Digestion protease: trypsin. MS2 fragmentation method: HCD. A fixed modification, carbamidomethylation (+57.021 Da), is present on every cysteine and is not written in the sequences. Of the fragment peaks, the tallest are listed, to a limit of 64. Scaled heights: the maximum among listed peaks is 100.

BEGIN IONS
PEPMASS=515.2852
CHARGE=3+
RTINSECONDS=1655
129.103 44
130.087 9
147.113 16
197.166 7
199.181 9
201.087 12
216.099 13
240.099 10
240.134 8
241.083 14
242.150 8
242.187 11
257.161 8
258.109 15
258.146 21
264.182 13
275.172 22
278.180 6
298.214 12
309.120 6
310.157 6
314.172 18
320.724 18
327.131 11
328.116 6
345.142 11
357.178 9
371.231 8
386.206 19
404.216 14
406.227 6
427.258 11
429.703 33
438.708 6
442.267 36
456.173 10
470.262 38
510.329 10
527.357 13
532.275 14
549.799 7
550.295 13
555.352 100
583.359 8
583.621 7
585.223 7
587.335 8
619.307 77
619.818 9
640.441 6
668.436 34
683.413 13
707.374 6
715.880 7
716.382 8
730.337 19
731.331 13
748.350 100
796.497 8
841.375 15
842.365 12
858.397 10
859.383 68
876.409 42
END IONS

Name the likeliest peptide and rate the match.
IKEALIQQ(deam)SQEQK (very high)

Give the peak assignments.
147.11 = y1 | 275.17 = y2 | 404.22 = y3 | 532.28 = y4 | 619.31 = y5 | 310.16 = y5(2+) | 748.35 = y6 | 876.41 = y7 | 438.71 = y7(2+) | 715.88 = y12(2+) | 242.19 = b2 | 371.23 = b3 | 442.27 = b4 | 555.35 = b5 | 278.18 = b5(2+) | 668.44 = b6 | 796.50 = b7 | 129.10 = y1-H2O | 130.09 = y1-NH3 | 257.16 = y2-H2O | 258.15 = y2-NH3 | 386.21 = y3-H2O | 730.34 = y6-H2O | 858.40 = y7-H2O | 859.38 = y7-NH3 | 429.70 = y7-H2O(2+) | 527.36 = a5 | 640.44 = a6 | 201.09 = EA internal | 216.10 = SQ internal | 242.15 = IQ internal | 258.11 = QQ(deam) internal | 298.21 = ALI internal | 314.17 = EAL internal | 327.13 = QQ(deam)S-H2O internal | 345.14 = QQ(deam)S internal | 427.26 = EALI internal | 716.38 = y12(2+)+i

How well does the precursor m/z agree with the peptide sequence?
With a calculated m/z of 515.2824, the error comes to +5.5 ppm.

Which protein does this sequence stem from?
Coiled-coil domain-containing protein 91 (CCDC91, Q7Z6B0), residues 273 to 285.

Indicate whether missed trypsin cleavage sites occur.
Count: 1. Location: after K2.